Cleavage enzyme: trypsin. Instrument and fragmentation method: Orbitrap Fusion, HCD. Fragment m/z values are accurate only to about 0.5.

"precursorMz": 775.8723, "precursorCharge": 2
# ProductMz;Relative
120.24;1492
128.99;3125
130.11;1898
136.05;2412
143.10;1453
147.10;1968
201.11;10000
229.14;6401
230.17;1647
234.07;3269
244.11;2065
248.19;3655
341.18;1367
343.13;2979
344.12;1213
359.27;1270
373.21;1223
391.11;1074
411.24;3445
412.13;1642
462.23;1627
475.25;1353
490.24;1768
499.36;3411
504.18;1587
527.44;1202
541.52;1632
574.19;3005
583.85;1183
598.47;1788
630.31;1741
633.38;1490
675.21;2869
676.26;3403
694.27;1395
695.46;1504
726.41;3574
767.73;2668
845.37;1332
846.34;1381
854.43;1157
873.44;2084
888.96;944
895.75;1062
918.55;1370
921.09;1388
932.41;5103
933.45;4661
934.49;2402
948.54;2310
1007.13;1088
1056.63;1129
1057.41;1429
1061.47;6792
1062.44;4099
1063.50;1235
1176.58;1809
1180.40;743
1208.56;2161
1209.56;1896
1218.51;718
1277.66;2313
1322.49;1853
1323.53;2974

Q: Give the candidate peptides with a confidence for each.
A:
- VENFESAVTYYTK (confidence 95%)

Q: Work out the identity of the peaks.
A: y1-18 128.99 | immonium Y 136.05 | y1 147.10 | a2 201.11 | b2 229.14 | y2 248.19 | b3 343.13 | y3 411.24 | a4 462.23 | b4 490.24 | y4 574.19 | y5 675.21 | y12^2 726.41 | y7 845.37 | y8 932.41 | y9 1061.47 | y9+i 1062.44 | y10 1208.56 | y10+i 1209.56 | y11 1322.49

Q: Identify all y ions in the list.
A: y1, y2, y3, y4, y5, y7, y8, y9, y10, y11 and y12.

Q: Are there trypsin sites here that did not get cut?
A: There are none.